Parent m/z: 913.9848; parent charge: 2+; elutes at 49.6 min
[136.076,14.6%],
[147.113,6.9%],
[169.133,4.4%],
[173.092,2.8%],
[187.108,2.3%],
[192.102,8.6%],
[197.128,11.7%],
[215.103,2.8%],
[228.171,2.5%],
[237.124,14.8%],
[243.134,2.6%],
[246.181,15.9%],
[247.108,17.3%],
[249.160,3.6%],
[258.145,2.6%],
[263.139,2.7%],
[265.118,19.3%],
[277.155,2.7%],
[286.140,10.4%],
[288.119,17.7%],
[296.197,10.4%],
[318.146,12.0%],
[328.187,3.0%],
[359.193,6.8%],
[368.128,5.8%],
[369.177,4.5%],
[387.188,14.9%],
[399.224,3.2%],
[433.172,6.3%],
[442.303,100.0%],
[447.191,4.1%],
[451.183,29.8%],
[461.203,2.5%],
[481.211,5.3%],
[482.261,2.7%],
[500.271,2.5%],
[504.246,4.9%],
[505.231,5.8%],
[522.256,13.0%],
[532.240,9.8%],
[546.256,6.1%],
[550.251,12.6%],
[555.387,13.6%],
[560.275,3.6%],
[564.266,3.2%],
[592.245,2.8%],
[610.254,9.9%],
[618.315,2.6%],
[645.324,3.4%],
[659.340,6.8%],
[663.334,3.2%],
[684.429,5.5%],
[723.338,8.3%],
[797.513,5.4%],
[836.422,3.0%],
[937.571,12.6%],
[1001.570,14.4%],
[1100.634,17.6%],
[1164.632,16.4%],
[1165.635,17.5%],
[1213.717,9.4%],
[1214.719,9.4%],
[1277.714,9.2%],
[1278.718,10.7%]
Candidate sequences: {"YTADVIYGM[Oxidation]LELPVVK": 0.50, "YTADVIYGM[Oxidation]LEIPVVK": 0.50}
Precursor neutral mass: 1825.955 Da
Labelled peaks, assuming the first:
m/z 147.113: y1
m/z 246.181: y2
m/z 442.303: y4
m/z 555.387: y5
m/z 684.429: y6
m/z 797.513: y7
m/z 1001.570: y9
m/z 1164.632: y10
m/z 1277.714: y11
m/z 265.118: b2
m/z 451.183: b4
m/z 550.251: b5
m/z 663.334: b6
m/z 228.171: y2-H2O
m/z 937.571: y9-CH4SO
m/z 1100.634: y10-CH4SO
m/z 1213.717: y11-CH4SO
m/z 247.108: b2-H2O
m/z 318.146: b3-H2O
m/z 433.172: b4-H2O
m/z 532.240: b5-H2O
m/z 645.324: b6-H2O
m/z 237.124: a2
m/z 522.256: a5
m/z 169.133: internal PV-CO
m/z 173.092: internal TA
m/z 187.108: internal DV-CO
m/z 197.128: internal PV
m/z 215.103: internal DV
m/z 243.134: internal LE
m/z 249.160: internal IY-CO
m/z 277.155: internal IY
m/z 286.140: internal ADV
m/z 288.119: internal TAD
m/z 296.197: internal PVV
m/z 328.187: internal DVI
m/z 368.128: internal YGM[Oxidation]
m/z 387.188: internal TADV
m/z 399.224: internal ADVI
m/z 447.191: internal GM[Oxidation]LE
m/z 481.211: internal IYGM[Oxidation]
m/z 136.076: Imm-Y
m/z 1165.635: y10 isotope
m/z 1214.719: y11-CH4SO isotope
m/z 1278.718: y11 isotope

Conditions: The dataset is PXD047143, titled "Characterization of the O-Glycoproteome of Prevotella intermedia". The sample was taken from Prevotella intermedia ATCC 25611 = DSM 20706. The sample: strain: ATCC 25611. Proteins were subjected to digestion with trypsin. Measured on Orbitrap Fusion Lumos.